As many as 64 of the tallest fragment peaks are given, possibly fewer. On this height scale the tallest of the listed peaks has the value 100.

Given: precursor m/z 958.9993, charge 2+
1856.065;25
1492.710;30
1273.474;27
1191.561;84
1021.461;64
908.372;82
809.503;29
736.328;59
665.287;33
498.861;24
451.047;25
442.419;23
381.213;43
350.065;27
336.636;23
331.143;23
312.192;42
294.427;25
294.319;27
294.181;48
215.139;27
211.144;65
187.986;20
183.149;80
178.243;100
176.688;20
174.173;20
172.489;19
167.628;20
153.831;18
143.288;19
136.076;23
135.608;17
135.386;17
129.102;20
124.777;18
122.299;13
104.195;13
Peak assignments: 665.287 y6; 736.328 y7; 908.372 y9; 1021.461 y10; 1191.561 y12; 1492.710 y15; 215.139 b2; 312.192 b3; 129.102 y1-18; 294.181 b3-18
Suggested sequence: LTPITSIGIIGDAAGGW[+31.9898]DK
Confidence in the match: less likely, 35%
Lower-ranked matches: anything else (more likely than not, 65%)
Measured neutral mass: 1915.984 Da

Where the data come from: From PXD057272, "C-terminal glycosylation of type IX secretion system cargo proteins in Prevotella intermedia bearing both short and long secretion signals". This sample is of Prevotella intermedia ATCC 25611 = DSM 20706 origin. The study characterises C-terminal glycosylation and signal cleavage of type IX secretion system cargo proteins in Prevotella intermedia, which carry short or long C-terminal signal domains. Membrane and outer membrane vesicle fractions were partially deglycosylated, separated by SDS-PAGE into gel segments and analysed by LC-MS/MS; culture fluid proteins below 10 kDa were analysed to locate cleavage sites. Conditions of this sample: strain: ATCC 25611; medium: brain-heart infusion and tryptic soy broth with hemin, vitamin K and cysteine; time: 24 h growth. Protein cleavage by trypsin. Instrument for these spectra: Orbitrap Fusion Lumos.